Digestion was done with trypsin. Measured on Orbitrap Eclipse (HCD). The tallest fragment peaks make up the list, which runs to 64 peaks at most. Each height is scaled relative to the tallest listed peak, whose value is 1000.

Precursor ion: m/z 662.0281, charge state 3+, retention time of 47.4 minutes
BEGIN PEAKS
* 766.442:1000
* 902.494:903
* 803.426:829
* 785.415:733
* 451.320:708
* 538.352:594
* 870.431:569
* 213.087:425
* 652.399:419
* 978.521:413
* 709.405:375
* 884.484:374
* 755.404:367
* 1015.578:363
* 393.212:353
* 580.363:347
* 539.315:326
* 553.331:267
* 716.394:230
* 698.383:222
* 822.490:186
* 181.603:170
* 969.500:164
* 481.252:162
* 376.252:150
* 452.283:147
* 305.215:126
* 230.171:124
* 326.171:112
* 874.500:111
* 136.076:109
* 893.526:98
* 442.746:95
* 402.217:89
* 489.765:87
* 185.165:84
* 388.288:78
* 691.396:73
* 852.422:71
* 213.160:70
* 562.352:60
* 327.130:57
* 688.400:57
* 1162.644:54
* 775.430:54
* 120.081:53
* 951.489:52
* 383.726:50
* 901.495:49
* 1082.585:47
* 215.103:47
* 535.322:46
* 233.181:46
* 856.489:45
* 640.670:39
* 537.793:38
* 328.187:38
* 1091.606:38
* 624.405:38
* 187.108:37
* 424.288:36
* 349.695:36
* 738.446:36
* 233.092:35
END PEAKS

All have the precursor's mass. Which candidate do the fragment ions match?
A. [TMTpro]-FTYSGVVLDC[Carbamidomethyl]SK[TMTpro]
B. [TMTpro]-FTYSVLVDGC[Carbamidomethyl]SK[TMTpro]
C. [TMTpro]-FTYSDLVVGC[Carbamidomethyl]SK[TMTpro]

Option B, [TMTpro]-FTYSVLVDGC[Carbamidomethyl]SK[TMTpro]. Matched b and y fragment ions: 8 for A, 14 for B and 9 for C.

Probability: 99%
Peak annotations:
  451.320 y1 +K[TMTpro]
  538.352 y2 +S
  698.383 y3 +C[Carbamidomethyl]
  349.695 y3^2
  755.404 y4 +G
  870.431 y5 +D
  969.500 y6 +V
  1082.585 y7 +L
  452.283 b1 +[TMTpro]-F
  553.331 b2 +T
  716.394 b3 +Y
  803.426 b4 +S
  902.494 b5 +V
  1015.578 b6 +L
  852.422 y5-H2O
  951.489 y6-H2O
  535.322 b2-H2O
  785.415 b4-H2O
  884.484 b5-H2O
  424.288 a1
  688.400 a3
  775.430 a4
  874.500 a5
  185.165 int VL-CO
  187.108 int SV
  213.160 int VL
  215.103 int VD
  328.187 int LVD
  120.081 Imm-F
  136.076 Imm-Y
  305.215 intact tag